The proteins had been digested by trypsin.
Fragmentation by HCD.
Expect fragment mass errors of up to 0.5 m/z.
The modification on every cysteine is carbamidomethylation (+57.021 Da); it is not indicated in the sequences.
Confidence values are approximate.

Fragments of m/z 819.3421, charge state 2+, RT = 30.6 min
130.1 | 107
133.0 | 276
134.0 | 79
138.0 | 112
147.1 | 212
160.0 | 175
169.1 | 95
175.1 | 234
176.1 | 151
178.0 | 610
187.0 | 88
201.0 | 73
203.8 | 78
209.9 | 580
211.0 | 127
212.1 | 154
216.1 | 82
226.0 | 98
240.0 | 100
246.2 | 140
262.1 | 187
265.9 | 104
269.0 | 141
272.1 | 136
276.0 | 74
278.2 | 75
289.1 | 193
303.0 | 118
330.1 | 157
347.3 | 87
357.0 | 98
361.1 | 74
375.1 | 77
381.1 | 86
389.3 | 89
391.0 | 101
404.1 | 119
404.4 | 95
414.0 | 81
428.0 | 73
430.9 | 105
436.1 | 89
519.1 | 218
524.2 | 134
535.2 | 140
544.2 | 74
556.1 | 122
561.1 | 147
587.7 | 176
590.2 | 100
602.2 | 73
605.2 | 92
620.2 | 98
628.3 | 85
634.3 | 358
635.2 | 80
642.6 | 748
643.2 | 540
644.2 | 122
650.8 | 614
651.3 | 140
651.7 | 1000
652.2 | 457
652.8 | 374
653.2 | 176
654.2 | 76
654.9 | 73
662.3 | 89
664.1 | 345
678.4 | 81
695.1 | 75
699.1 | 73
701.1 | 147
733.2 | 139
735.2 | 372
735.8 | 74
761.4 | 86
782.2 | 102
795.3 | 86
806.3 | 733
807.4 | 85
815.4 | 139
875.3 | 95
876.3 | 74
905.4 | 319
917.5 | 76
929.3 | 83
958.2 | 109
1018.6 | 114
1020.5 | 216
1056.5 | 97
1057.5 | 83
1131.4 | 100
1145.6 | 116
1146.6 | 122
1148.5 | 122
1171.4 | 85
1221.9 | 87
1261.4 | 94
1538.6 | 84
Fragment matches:
147.1	y1
246.2	y2
375.1	y3
535.2	y4
664.1	y5
735.2	y6
806.3	y7
905.4	y8
1020.5	y9
1148.5	y10
654.9	y11++
1538.6	y13
330.1	b3
733.2	b6
130.1	y1-NH3
815.4	b7-NH3
590.2	a5
875.3	a8
807.4	y7 13C
Proposed sequence: VDDCQDVAAECEVK (0.99)
Chemical formula: C64H104N18O28S2
Theoretical neutral mass: 1636.6709 Da
Backbone bonds with an ion: 12 of 13
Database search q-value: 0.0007
Neutral mass: 1636.670 Da
Residues the ladder does not order: none